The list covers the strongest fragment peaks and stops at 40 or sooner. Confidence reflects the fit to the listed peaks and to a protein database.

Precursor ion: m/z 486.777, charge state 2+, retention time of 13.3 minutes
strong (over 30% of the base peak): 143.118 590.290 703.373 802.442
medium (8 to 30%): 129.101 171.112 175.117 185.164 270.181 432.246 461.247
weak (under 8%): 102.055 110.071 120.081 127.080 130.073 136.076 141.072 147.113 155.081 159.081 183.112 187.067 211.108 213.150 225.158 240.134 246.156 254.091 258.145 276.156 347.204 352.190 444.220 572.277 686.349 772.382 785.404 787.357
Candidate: GLVLENTAR
Posterior probability: 99%
Alternative assignments: none
Modifications: none | Molecular formula: C41H73N13O14 | Backbone bonds with an ion: 7 of 8 | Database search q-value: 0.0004 | Observed mass: 971.539 Da | Order not fixed by the main ion series: G1-L2
Marked peaks: 175.117: y1, 246.156: y2, 347.204: y3, 461.247: y4, 590.290: y5, 703.373: y6, 352.190: y6++, 802.442: y7, 171.112: b2, 270.181: b3, 444.220: y4-NH3, 572.277: y5-H2O, 686.349: y6-NH3, 143.118: a2, 102.055: E immonium

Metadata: Digestion was done with trypsin.